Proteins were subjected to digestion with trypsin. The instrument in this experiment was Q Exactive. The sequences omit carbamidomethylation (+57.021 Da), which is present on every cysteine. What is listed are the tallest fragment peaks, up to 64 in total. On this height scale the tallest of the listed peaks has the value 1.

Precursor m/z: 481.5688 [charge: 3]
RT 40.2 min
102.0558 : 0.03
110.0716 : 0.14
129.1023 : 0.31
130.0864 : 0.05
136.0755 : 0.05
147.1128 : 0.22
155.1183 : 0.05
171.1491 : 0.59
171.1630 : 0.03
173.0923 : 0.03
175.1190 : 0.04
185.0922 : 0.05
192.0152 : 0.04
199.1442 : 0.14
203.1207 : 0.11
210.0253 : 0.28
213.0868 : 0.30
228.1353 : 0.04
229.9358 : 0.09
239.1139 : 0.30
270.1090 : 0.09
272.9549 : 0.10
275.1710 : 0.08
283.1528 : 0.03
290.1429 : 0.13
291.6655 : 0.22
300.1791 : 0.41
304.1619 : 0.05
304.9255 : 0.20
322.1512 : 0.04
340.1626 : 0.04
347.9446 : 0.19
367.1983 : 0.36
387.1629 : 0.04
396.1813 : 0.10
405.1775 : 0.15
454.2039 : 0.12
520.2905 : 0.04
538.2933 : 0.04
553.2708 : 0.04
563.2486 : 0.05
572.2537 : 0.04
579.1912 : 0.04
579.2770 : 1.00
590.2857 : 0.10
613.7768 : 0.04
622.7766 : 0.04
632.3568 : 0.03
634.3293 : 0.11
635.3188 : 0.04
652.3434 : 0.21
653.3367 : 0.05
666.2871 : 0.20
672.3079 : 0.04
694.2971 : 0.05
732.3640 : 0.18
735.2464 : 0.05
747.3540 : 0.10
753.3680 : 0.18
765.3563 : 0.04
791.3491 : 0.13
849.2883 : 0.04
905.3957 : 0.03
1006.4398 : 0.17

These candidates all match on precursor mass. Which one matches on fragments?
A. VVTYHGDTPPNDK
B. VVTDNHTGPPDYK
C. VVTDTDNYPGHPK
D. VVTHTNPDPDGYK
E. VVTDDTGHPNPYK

(D)

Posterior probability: 0.99
Fragment ions: y5 at 579.2770, a2 at 171.1491, y3 at 367.1983, y1-H2O at 129.1023, internal PD at 213.0868, internal TH at 239.1139, y1 at 147.1128, b6 at 652.3434, b7-NH3 at 732.3640, y9 at 1006.4398, H immonium at 110.0716, b2 at 199.1442, y5^2+ at 290.1429, y7 at 791.3491, internal THTN at 454.2039, b6-H2O at 634.3293, y7^2+ at 396.1813, internal PDG at 270.1090, y10-H2O^2+ at 563.2486, Y immonium at 136.0755, y6 at 694.2971, internal PD-CO at 185.0922, y1-NH3 at 130.0864, y12^2+ at 672.3079, b5 at 538.2933, y11^2+ at 622.7766, internal THT at 340.1626, y10^2+ at 572.2537, y11-H2O^2+ at 613.7768, b5-H2O at 520.2905, internal THT-H2O at 322.1512, b6-NH3 at 635.3188, y8 at 905.3957